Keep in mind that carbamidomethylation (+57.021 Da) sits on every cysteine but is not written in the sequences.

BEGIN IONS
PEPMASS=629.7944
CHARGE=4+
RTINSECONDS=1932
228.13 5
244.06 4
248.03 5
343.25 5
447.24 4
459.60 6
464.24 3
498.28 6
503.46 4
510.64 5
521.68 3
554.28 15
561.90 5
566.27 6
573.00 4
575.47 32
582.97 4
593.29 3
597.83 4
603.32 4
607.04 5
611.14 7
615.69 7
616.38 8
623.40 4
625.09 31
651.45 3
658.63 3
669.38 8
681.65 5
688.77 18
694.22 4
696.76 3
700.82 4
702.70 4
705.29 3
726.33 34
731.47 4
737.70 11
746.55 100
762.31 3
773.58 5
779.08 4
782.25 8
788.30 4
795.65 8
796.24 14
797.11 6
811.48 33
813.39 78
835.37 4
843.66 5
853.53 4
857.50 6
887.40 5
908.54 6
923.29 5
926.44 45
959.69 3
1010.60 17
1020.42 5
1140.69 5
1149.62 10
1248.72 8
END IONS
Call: HEKPTTYYEVQDVLSGDYSER
Reliability: confident, 99%
Formula: C110H162N28O40
Theoretical neutral mass: 2515.1503 Da
Error: -0.7 ppm
Intensity explained: 62%
Backbone bonds with an ion: 11 of 20
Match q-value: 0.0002
Observed mass: 2515.148 Da
Order taken from the database: H1-T5, T6-Y7, Y8-E9, Y18-R21
What each peak is:
- y4+, 554.28
- y5+, 669.38
- y6+, 726.33
- y7+, 813.39
- y8+, 926.44
- y10+, 1140.69
- b5+, 593.29
- b7+, 857.50
- b9+, 1149.62
- b9++, 575.47
- b10+, 1248.72
- b10++, 625.09
- b11++, 688.77
- b12++, 746.55
- b13++, 796.24
- y8-H2O+, 908.54
- b12-H2O++, 737.70

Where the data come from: Sample details: run type: fraction series; organism: Candidatus Nanohaloarchaeum antarcticus with Halorubrum lacusprofundi (enrichment co-culture); material: cells (whole cell protein extract); extract: SDS-PAGE gel slice, in-gel trypsin digest; fraction: gel slice 95-175 kDa. The sample was digested using trypsin. Acquisition was done on Orbitrap Fusion Lumos. The fragment scans are low resolution (about ±0.5 m/z).